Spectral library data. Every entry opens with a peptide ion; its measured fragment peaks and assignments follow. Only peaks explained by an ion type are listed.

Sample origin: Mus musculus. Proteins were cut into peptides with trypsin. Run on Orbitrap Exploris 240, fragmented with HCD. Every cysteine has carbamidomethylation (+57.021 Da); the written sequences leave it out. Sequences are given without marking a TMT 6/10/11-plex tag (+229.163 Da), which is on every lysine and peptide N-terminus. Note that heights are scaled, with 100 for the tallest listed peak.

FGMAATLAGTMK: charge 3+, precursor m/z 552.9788
'120.081' '100' imm(F), '230.170' '18' tag ion, '324.191' '1' y4-H2O++, '376.275' '29' y1, '507.315' '2' y2, '565.300' '2' b3, '636.337' '4' b4, '647.374' '1' y4-H2O,
'665.384' '5' y4, '707.374' '4' b5, '718.412' '1' y5-H2O, '736.422' '2' y5, '790.412' '5' b6-H2O, '808.422' '5' b6
Est. probability: 0.99

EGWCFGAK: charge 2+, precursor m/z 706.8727
'120.081' '4' imm(F), '159.091' '3' imm(W), '230.170' '100' tag ion, '331.217' '16' a1, '359.212' '20' b1, '376.275' '31' y1, '416.233' '13' b2, '447.312' '8' y2,
'504.334' '26' y3, '574.318' '19' a3, '602.312' '15' b3, '651.402' '19' y4, '734.348' '11' a4, '762.343' '20' b4, '811.432' '23' y5, '881.416' '8' a5,
'909.411' '11' b5, '966.433' '13' b6, '997.506' '6' y6, '1009.474' '7' a7, '1037.465' '10' b7, '1054.534' '23' y7
Est. probability: 0.99

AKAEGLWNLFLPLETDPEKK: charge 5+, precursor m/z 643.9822
'120.081' '43' imm(F), '159.091' '10' imm(W), '183.149' '14' internal LP-CO, '211.144' '8' internal LP, '230.170' '13' tag ion, '367.270' '4' y2++, '376.275' '23' y1, '480.317' '58' y4++,
'505.633' '4' y9+++, '514.828' '30' b6++, '556.259' '4' internal PLETD, '588.354' '7' y6++, '607.867' '25' b7++, '608.373' '27' b7++ isotope, '652.876' '20' y7++, '664.889' '100' b8++,
'709.415' '15' y8++, '721.431' '52' b9++, '757.944' '63' y9++, '794.964' '13' b10++, '814.486' '6' y10++, '959.629' '13' y4
Est. probability: 0.99